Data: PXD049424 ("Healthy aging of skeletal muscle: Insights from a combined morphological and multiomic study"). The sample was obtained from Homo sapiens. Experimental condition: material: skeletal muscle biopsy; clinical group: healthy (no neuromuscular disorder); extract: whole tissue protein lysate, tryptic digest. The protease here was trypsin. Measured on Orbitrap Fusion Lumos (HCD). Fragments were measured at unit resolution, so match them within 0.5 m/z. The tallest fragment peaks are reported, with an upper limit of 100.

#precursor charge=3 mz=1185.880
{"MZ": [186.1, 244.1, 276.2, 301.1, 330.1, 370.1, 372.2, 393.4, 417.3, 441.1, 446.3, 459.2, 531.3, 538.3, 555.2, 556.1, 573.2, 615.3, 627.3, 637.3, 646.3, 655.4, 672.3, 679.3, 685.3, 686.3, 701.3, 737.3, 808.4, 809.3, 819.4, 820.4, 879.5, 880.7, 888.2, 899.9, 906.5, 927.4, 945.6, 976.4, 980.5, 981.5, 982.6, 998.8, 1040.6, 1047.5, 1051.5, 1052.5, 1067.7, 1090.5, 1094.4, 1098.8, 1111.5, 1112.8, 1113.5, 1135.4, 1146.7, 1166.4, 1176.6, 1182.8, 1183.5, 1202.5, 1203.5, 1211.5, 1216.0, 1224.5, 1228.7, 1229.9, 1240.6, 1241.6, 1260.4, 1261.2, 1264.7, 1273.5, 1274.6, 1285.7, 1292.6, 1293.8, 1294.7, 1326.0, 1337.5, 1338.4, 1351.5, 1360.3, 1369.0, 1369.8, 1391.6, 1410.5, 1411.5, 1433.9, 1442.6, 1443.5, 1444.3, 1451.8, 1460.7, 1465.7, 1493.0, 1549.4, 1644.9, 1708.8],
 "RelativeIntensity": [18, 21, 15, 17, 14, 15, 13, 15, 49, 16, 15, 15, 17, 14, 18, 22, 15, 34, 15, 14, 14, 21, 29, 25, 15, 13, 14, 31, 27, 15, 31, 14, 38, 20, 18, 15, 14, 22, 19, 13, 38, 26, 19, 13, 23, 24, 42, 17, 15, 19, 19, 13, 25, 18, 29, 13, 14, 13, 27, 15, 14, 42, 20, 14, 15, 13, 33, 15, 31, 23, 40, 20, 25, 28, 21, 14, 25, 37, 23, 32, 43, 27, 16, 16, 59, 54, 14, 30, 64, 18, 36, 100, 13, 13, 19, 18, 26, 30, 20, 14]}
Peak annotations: 417.3 (y3) | 679.3 (y5) | 1040.6 (y8) | 1111.5 (y9) | 1240.6 (y10) | 1644.9 (y13) | 1260.4 (y20++) | 1326.0 (y21++) | 1369.0 (y22++) | 1442.6 (y23++) | 1549.4 (y25++) | 186.1 (b3) | 372.2 (b5) | 459.2 (b6) | 573.2 (b7) | 672.3 (b8) | 819.4 (b9) | 906.5 (b10) | 1360.3 (y22-H2O++) | 555.2 (b7-H2O) | 820.4 (b9 isotope) | 1241.6 (y10 isotope)
Proposed sequence: AGGAN(deam)SNVFSMFEQTQIQEFKEAFTIM(ox)DQNR
Est. probability: 0.95
Could also be: none close
PTMs: deamidation on N5 and oxidation on M27
Molecular formula: C153H231N41O53S2
Share of listed intensity explained: 25%
Backbone bonds with an ion: 14 of 30
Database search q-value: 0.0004
Taxon: Homo sapiens
Neutral mass: 3554.618 Da
Order not fixed by the main ion series: A1-G3, A4-N5, F12-Q18, E19-K21, F24-I26, M27-D28, Q29-R31